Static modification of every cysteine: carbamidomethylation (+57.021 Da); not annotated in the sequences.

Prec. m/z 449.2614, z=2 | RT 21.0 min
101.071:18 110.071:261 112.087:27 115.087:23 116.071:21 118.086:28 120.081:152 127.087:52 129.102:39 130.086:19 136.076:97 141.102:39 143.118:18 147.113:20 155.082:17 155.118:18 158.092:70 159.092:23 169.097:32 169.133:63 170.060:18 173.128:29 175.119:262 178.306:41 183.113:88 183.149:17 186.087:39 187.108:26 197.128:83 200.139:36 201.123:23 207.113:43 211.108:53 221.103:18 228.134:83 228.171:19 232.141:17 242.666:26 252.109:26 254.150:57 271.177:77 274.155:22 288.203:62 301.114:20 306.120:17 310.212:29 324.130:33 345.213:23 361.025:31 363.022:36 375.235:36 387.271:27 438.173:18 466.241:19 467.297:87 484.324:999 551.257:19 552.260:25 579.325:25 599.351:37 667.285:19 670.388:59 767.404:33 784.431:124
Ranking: {"INADPVLR": 0.99}
Modifications: none; Calculated mass: 896.5080 Da; Error: +0.3 ppm; Intensity explained: 59%; Bonds covered: 7 of 7; Residues whose order the peaks leave open: none
Labelled peaks: 175.119: y1, 288.203: y2, 387.271: y3, 484.324: y4, 242.666: y4(2+), 599.351: y5, 670.388: y6, 784.431: y7, 228.134: b2, 158.092: y1-NH3, 467.297: y4-NH3, 767.404: y7-NH3, 211.108: b2-NH3, 200.139: a2, 271.177: a3, 169.133: internal-PV-CO, 186.087: internal-NA, 197.128: internal-PV, 301.114: internal-NAD, 310.212: internal-PVL, 112.087: imm. R-NH3

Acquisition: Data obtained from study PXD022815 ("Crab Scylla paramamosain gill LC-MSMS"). Sampled organism(s): Scylla paramamosain. Enzymatic digestion was performed using trypsin. Tandem mass spectra were obtained on Orbitrap Fusion Lumos by means of HCD fragmentation.